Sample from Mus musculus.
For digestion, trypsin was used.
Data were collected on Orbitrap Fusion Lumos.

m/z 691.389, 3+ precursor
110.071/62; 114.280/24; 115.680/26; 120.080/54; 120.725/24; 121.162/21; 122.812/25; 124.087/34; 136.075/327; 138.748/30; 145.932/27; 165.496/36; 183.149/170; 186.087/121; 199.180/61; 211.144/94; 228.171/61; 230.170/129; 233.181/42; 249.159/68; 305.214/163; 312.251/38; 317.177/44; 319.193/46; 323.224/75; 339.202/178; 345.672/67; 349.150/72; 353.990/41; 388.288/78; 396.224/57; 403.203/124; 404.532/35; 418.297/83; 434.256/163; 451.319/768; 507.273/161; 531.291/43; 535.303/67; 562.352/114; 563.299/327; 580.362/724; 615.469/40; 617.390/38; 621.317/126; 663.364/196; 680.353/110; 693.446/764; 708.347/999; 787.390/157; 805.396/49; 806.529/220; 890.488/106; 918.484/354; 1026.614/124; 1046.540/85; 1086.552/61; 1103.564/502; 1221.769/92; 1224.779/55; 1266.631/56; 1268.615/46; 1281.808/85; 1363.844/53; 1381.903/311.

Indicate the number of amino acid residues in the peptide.
14 residues in total.

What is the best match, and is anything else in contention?
(+304.21)-SDGGSPIQGYIIEK(+304.21) 0.99

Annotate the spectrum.
ion	m/z
b5	708.347
y1	451.319
y3	693.446
y2	580.362
b9	1103.564
b7	918.484
Y immonium	136.075
y4	806.529
int(PIQ)	339.202
int(PI-CO)	183.149
cleaved tag	305.214
b2	507.273
b6-H2O	787.390
b4	621.317
y6	1026.614
int(QG)	186.087
y2-H2O	562.352
a5	680.353
a7	890.488
int(PI)	211.144
b8	1046.540
int(QGY)	349.150
int(PIQG)	396.224
b10	1266.631
b6	805.396

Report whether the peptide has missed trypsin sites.
No missed cleavages.